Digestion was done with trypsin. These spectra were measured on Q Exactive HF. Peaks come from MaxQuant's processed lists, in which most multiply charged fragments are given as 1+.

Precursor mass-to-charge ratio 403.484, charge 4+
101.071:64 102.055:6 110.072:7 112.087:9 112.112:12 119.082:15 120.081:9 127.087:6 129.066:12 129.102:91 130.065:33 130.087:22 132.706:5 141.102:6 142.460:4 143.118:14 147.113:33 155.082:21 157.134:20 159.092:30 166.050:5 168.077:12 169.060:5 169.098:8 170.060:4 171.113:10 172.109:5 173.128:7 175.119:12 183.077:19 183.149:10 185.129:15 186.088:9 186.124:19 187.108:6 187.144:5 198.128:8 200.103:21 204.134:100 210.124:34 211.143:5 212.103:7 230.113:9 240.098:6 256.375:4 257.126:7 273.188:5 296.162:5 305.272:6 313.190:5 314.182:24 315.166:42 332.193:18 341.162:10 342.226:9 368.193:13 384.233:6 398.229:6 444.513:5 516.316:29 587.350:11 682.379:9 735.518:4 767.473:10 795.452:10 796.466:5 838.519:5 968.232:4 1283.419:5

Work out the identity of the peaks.
101.071 (Imm-Q), 112.087 (Imm-R-NH3), 129.102 (y1-H2O), 130.087 (y1-NH3), 147.113 (y1), 159.092 (Imm-W), 169.098 (b2-NH3), 186.124 (b2), 187.108 (y2-NH3), 204.134 (y2), 257.126 (int. AQG), 313.190 (int. QAL), 314.182 (y3-H2O), 315.166 (y3-NH3), 332.193 (y3), 341.162 (int. PGW), 342.226 (b3), 398.229 (b7++), 516.316 (y5), 587.350 (y6), 682.379 (b6), 767.473 (a7), 795.452 (b7)

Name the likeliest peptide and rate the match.
1. GKRPGWLTQALAQGK (0.99)

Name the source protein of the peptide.
H-NS histone family protein (H16_B0227, Q0K4P6), residues 80 to 94.